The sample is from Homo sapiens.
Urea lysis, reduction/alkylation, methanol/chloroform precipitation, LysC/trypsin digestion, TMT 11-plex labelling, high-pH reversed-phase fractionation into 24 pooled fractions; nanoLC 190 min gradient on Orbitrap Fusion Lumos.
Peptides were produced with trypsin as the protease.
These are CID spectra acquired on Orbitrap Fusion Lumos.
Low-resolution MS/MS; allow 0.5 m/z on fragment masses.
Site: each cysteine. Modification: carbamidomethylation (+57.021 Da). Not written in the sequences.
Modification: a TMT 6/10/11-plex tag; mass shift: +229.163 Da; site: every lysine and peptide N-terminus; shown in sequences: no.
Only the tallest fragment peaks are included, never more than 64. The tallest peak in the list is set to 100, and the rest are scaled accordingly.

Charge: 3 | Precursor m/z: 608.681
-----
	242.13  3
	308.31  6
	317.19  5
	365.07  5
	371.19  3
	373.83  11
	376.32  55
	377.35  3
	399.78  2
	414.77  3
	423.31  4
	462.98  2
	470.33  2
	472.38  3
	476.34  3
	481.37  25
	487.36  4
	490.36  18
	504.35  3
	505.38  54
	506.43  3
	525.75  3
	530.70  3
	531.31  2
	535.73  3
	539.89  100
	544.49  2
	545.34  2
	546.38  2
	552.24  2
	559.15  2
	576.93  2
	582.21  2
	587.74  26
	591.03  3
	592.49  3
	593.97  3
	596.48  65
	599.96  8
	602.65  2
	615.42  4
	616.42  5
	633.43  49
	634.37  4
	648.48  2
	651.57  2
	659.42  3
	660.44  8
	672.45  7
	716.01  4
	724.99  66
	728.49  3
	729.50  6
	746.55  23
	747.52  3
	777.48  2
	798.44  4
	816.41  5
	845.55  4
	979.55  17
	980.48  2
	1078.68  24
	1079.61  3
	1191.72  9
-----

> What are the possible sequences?
QNSIGSYVLQEK
P(correct): 99%
Also possible: none in contention

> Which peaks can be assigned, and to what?
373.83 is y4(2+), 376.32 is y1, 377.35 is y1+i, 399.78 is b6-H2O(2+), 423.31 is y5(2+), 472.38 is b2, 481.37 is b7-H2O(2+), 487.36 is y2-H2O, 490.36 is b7(2+), 505.38 is y2, 506.43 is y2+i, 539.89 is b8(2+), 587.74 is b9-H2O(2+) or b9-NH3(2+), 596.48 is b9(2+), 615.42 is y3-H2O, 616.42 is y3-NH3, 633.43 is y3, 634.37 is y3+i, 660.44 is b10(2+), 672.45 is b4, 724.99 is b11(2+), 728.49 is y4-H2O, 746.55 is y4, 747.52 is y4+i, 798.44 is b6-H2O, 816.41 is b6, 845.55 is y5, 979.55 is b7, 980.48 is b7+i, 1078.68 is b8 or y7-NH3, 1191.72 is b9

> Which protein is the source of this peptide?
ZZ-type zinc finger-containing protein 3 (ZZZ3, Q8IYH5), residues 226 to 237.

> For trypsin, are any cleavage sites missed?
No, none.